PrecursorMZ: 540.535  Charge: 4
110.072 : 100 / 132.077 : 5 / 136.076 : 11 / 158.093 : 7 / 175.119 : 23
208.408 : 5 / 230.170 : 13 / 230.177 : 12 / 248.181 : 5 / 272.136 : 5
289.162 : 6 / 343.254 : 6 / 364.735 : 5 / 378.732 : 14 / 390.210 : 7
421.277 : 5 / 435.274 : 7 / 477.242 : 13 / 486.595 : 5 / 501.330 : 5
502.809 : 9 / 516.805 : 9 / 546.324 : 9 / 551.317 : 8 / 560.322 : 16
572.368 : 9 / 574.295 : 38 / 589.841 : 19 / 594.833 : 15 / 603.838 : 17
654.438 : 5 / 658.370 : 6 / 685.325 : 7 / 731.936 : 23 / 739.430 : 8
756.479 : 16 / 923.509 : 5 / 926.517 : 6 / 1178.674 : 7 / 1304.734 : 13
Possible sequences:
* [TMT6plex]-LRQEIYSSHNQPSTGGR: secure, 99%
Formula: C88[13C]4H148N29[15N]O30
Calculated monoisotopic mass: 2158.1082 Da
Bond coverage: 12 of 16
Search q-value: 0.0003
Protein match: Protein POF1B (POF1B, Q8WVV4)
Taxon: Homo sapiens
Fragment matches: 110.07 Imm-H, 136.08 Imm-Y, 158.09 y1-NH3, 175.12 y1, 230.17 cleaved tag, 272.14 y3-NH3, 289.16 y3, 343.25 b1, 378.73 b4^2, 390.21 y4, 435.27 b5^2, 477.24 y5, 486.60 b10^3, 516.81 b6^2, 551.32 b7-H2O^2, 560.32 b7^2, 574.30 y6, 594.83 b8-H2O^2, 603.84 b8^2, 685.33 y7-NH3, 739.43 b4-NH3

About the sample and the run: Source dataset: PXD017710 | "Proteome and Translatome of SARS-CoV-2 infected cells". Source species: Homo sapiens. Sample details: run type: fraction series; material: cells; fraction: 8. The digesting enzyme was trypsin. For these measurements the instrument was Q Exactive HF and fragmentation was done by HCD.